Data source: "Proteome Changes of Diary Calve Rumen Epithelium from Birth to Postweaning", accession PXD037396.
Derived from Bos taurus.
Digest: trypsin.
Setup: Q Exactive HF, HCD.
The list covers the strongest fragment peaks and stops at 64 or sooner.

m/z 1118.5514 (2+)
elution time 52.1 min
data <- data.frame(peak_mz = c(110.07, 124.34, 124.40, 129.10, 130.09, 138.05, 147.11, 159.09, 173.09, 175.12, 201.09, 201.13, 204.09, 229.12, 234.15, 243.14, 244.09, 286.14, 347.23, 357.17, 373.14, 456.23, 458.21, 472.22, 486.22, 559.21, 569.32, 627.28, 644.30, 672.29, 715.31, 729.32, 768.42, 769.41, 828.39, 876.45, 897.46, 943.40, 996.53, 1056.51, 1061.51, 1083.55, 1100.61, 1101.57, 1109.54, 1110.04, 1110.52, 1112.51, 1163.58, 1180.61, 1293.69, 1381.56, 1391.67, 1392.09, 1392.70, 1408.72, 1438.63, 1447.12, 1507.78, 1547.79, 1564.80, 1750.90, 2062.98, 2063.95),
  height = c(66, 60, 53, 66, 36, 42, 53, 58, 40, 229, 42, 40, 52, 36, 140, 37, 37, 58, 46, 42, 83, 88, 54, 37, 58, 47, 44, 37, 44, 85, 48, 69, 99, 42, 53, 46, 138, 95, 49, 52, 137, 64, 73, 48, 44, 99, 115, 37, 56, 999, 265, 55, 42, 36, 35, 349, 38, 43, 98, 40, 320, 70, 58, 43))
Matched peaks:
175.12 → y1
456.23 → y4
569.32 → y5
768.42 → y7
897.46 → y8
996.53 → y9
1083.55 → y10
1180.61 → y11
1293.69 → y12
1408.72 → y13
1507.78 → y14
1564.80 → y15
1750.90 → y16
229.12 → b2
286.14 → b3
357.17 → b4
486.22 → b5
672.29 → b6
729.32 → b7
828.39 → b8
943.40 → b9
1056.51 → b10
1163.58 → y11-NH3
1391.67 → y13-NH3
1547.79 → y15-NH3
201.13 → a2
644.30 → a6
1109.54 → precursor-H2O^2
1110.04 → precursor-NH3^2
173.09 → internal AE-CO
201.09 → internal AE
244.09 → internal DGA
373.14 → internal DGAE
472.22 → internal EWGV
110.07 → immonium H
159.09 → immonium W
Best hit: LDGAEWGVDLPSVEAQLGSHR, 0.99
Modifications: none; Elemental formula: C97H150N28O33; Explained intensity: 72%; Protein: Plectin (PLEC, A0A3Q1MRS3); Location: 677-697; Species: Bos taurus; Observed mass: 2235.088 Da; Stretches of unproven order: L1-D2, A15-Q16, G18-H20